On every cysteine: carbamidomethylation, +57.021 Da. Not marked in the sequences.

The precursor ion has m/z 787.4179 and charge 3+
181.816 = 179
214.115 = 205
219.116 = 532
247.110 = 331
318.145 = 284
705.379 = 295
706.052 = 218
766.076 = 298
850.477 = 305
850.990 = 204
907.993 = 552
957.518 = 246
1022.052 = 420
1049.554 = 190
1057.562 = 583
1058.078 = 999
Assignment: M(+15.99)VAEVDQKEALASGQFRPLVR (confidence 90%)
Molecular formula: C102H170N30O32S | Calculated mass: 2359.2318 Da | Mass error: +0.0 ppm | Intensity explained: 66% | Backbone bonds with an ion: 5 of 20 | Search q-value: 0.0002 | Protein: ABC transporter domain-containing protein (ASPBRDRAFT_29354, A0A1L9UKX1) | Position in protein: 875-895 | Protein's organism: Aspergillus brasiliensis | Observed mass: 2359.232 Da
Fragment assignments: y15++ 850.48, y16++ 907.99, y17++ 957.52, y18++ 1022.05, y19++ 1057.56, y19+++ 705.38, b2+ 247.11, b3+ 318.15, a2+ 219.12, prec-CH4SO+++ 766.08

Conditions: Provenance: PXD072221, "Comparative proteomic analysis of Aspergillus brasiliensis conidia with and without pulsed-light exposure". Organism: Aspergillus brasiliensis CBS 101740. Sample details: strain: CBS 101740; material: conidia; treatment: pulsed light; dose: 1.24 J/cm2. Digestion enzyme: trypsin. Note that the instrument was Q Exactive HF.